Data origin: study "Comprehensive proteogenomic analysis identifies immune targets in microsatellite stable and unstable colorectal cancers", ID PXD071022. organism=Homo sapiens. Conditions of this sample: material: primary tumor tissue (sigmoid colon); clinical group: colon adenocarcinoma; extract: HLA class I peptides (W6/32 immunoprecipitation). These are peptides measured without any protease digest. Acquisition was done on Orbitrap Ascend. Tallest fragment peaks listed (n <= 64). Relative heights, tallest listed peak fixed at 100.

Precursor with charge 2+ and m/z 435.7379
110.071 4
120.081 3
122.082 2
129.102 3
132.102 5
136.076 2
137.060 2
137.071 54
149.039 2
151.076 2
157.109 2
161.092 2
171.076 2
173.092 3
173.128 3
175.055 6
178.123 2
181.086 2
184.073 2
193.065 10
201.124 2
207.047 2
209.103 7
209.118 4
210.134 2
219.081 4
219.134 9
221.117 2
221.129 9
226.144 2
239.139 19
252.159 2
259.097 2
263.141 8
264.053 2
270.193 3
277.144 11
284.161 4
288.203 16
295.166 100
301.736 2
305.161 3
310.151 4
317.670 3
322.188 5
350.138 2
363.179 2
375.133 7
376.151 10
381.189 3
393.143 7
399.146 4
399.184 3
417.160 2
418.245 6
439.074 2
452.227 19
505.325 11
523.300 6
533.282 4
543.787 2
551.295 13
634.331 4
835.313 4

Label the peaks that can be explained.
{"y1": 132.102, "y2": 219.134, "b2": 209.103, "b3": 310.151, "b4": 381.189, "b5": 452.227, "b6": 551.295, "y2-H2O": 201.124, "b4-H2O": 363.179, "b6-H2O": 533.282, "b7-H2O": 634.331, "b7-H2O²⁺": 317.670, "a6": 523.300, "immonium H": 110.071}

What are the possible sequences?
1. HATAAVTSL | secure, 99%

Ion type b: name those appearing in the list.
b2, b3, b4, b5 and b6.